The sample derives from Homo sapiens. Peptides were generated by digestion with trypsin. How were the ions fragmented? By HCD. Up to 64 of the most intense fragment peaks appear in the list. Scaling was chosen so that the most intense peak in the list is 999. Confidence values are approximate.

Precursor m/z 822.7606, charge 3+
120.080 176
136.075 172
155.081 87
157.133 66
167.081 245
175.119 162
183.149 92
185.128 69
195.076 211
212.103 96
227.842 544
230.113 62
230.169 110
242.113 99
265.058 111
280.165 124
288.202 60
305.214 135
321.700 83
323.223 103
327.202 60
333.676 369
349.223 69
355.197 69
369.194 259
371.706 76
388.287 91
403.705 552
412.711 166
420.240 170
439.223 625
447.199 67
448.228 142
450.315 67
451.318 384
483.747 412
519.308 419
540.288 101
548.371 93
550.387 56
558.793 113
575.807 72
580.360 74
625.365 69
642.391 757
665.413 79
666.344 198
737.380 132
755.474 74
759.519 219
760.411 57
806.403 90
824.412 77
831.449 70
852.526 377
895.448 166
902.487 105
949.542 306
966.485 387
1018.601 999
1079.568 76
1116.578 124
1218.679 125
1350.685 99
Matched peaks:
y(1) 175.119
internal ASA-H2O 212.103
internal ASA 230.113
internal PGS 242.113
y(2) 288.202
intact tag 305.214
y(6) 2+ 321.700
internal AALA 327.202
internal LPGS 355.197
b(1) 420.240
b(2) 519.308
y(10) 2+ 558.793
y(6)-NH3 625.365
y(6) 642.391
b(3) 666.344
b(4) 737.380
y(7) 755.474
b(5)-CH4SO 760.411
b(5)-H2O 806.403
b(5) 824.412
b(6)-CH4SO 831.449
y(8) 852.526
b(6) 895.448
b(7)-CH4SO 902.487
b(7) 966.485
y(10)-H3PO4 1018.601
b(8) 1079.568
y(10) 1116.578
y(12)-H3PO4 1218.679
b(11) 1350.685
Top candidate: [TMTpro]-DVM[Oxidation]ASAALAAEPS[Phospho]PLPGSLIR 99%
Chemical formula: C98[13C]7H178N25[15N]2O36PS | Theoretical neutral mass: 2465.2562 Da | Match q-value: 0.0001 | Protein match: 40S small subunit processome assembly factor 1 (FSAF1, Q8NDD1) | Neutral mass: 2465.260 Da | Residues whose order the peaks leave open: A9-E11, P12-S13, P16-L19